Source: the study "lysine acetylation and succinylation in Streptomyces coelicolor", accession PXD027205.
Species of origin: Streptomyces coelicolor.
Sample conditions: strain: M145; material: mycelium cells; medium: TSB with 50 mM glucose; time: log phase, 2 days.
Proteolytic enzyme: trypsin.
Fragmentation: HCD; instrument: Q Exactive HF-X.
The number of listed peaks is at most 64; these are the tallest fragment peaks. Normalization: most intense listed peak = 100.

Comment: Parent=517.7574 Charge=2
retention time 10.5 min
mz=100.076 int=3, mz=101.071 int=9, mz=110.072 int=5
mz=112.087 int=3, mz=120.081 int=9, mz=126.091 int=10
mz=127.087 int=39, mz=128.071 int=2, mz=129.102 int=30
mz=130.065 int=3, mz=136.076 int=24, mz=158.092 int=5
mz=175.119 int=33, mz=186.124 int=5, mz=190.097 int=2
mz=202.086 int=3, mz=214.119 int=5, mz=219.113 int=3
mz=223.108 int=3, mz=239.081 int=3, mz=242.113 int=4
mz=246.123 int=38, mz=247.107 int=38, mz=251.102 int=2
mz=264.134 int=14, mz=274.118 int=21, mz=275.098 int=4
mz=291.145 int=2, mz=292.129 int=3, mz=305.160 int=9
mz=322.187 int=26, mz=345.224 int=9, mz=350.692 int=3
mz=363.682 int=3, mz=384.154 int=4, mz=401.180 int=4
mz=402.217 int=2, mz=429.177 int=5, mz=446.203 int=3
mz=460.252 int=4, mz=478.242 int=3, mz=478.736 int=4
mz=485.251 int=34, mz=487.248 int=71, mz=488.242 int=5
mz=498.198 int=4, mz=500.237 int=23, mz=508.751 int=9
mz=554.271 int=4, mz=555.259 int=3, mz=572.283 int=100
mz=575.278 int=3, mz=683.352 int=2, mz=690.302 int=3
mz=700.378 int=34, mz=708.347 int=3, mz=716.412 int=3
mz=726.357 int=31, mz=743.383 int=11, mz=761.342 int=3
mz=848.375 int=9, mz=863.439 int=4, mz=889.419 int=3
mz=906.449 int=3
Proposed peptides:
- QYK[Carbamyl]SYFR (confidence 90%)
Chemical formula: C48H67N13O13; Calculated monoisotopic mass: 1033.4981 Da; Error: +2.0 ppm; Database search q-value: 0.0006; Protein match: Branched chain amino acid binding protein (SCO2008, Q9S2J5); Protein positions: 167-173; Taxon: Streptomyces coelicolor; Order not shown by the fragments: none
What each peak is:
  101.071 a1
  112.087 imm(R-NH3)
  120.081 imm(F)
  136.076 imm(Y)
  158.092 y1-NH3
  175.119 y1
  223.108 internal SY-CO
  251.102 internal SY
  264.134 a2
  274.118 b2-H2O
  292.129 b2
  305.160 y2-NH3
  322.187 y2
  363.682 y5-NH3++
  446.203 b3-NH3
  485.251 y3
  508.751 p-H2O++
  554.271 y4-H2O
  555.259 y4-NH3
  572.283 y4
  726.357 y5-NH3
  743.383 y5
  889.419 y6-NH3
  906.449 y6